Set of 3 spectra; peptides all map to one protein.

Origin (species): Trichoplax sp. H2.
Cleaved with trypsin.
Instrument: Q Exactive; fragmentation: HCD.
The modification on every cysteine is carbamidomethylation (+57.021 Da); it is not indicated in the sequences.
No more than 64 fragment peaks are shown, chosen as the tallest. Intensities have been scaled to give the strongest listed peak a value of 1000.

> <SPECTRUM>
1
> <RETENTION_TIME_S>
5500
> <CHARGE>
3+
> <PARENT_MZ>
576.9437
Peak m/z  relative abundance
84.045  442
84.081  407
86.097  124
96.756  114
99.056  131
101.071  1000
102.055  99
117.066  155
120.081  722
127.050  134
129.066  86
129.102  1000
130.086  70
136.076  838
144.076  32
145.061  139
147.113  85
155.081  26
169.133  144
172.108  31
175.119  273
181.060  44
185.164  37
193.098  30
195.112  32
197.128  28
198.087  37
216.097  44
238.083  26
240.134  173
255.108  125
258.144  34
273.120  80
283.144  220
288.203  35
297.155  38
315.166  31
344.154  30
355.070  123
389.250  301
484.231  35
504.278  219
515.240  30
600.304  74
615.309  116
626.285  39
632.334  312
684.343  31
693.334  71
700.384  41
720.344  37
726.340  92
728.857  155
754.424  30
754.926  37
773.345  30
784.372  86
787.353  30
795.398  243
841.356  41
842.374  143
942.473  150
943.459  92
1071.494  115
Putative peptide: GSQAGEKEFYQDTIR
Certainty: confident, 99%
Labelled peaks: 175.119 y1 | 288.203 y2 | 389.250 y3 | 504.278 y4 | 632.334 y5 | 795.398 y6 | 942.473 y7 | 1071.494 y8 | 600.304 y9²⁺ | 693.334 y11²⁺ | 728.857 y12²⁺ | 145.061 b2 | 273.120 b3 | 344.154 b4 | 787.353 b8 | 615.309 y5-NH3 | 720.344 y12-NH3²⁺ | 784.372 y13-NH3²⁺ | 127.050 b2-H2O | 255.108 b3-H2O | 117.066 a2 | 129.066 internal AG | 198.087 internal SQ-H2O | 216.097 internal SQ | 240.134 internal EK-H2O | 258.144 internal EK | 297.155 internal GEK-H2O | 315.166 internal GEK | 84.045 imm(E-H2O) | 84.081 imm(K-NH3) | 86.097 imm(L/I) | 101.071 imm(Q) | 102.055 imm(E) | 120.081 imm(F) | 136.076 imm(Y)

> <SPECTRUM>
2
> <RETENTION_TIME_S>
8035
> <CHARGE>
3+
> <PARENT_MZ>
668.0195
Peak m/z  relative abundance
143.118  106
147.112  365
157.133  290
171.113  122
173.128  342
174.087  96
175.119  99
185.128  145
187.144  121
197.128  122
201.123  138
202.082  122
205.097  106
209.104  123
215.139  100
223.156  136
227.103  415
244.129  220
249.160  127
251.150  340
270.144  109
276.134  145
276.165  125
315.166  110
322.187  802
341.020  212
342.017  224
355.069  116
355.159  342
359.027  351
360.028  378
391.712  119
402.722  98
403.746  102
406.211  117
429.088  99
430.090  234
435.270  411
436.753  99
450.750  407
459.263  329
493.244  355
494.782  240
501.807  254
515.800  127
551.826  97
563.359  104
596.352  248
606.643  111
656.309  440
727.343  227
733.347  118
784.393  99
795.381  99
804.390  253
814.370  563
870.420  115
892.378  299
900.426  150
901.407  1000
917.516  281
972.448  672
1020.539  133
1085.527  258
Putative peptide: IAHIKPEQIASSAYSCVK
Certainty: confident, 99%
Labelled peaks: 147.112 y1 | 406.211 y3 | 493.244 y4 | 656.309 y5 | 727.343 y6 | 814.370 y7 | 901.407 y8 | 972.448 y9 | 1085.527 y10 | 784.393 y14²⁺ | 606.643 y16³⁺ | 185.128 b2 | 322.187 b3 | 435.270 b4 | 917.516 b8 | 459.263 b8²⁺ | 515.800 b9²⁺ | 450.750 b8-NH3²⁺ | 870.420 b16-NH3²⁺ | 157.133 a2 | 209.104 internal AH | 223.156 internal HI-CO | 227.103 internal PE | 251.150 internal HI | 355.159 internal PEQ

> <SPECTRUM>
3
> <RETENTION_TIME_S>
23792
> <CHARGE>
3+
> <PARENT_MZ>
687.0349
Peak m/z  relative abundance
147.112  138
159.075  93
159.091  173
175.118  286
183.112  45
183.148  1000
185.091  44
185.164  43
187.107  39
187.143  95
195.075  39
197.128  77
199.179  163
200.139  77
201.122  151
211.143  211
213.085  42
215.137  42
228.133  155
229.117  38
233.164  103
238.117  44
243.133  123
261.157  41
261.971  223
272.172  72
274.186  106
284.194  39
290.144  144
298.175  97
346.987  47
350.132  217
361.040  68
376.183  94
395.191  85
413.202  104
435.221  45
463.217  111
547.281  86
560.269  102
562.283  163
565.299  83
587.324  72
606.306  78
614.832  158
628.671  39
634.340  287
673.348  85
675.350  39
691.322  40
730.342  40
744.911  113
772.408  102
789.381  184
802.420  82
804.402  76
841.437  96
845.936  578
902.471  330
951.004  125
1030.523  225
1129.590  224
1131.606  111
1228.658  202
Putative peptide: ASPISDFIVVQLNQKEDR
Certainty: confident, 99%
Labelled peaks: 175.118 y1 | 290.144 y2 | 547.281 y4 | 789.381 y6 | 395.191 y6²⁺ | 902.471 y7 | 1030.523 y8 | 1129.590 y9 | 565.299 y9²⁺ | 1228.658 y10 | 614.832 y10²⁺ | 744.911 y12²⁺ | 802.420 y13²⁺ | 845.936 y14²⁺ | 951.004 y16²⁺ | 634.340 y16³⁺ | 159.075 b2 | 238.117 b3-H2O | 228.133 a3 | 298.175 internal SPI | 350.132 internal SDF | 376.183 internal DFI | 413.202 internal PISD | 463.217 internal ISDF | 560.269 internal PISDF | 673.348 internal PISDFI

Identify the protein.
Uncharacterized protein (TRIADDRAFT_62513, B3SE08, Trichoplax adhaerens).

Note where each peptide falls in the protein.
ASPISDFIVVQLNQKEDR (290-307), IAHIKPEQIASSAYSCVK (421-438), GSQAGEKEFYQDTIR (568-582).

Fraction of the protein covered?
The coverage comes to 51 of 657 residues, or 8%.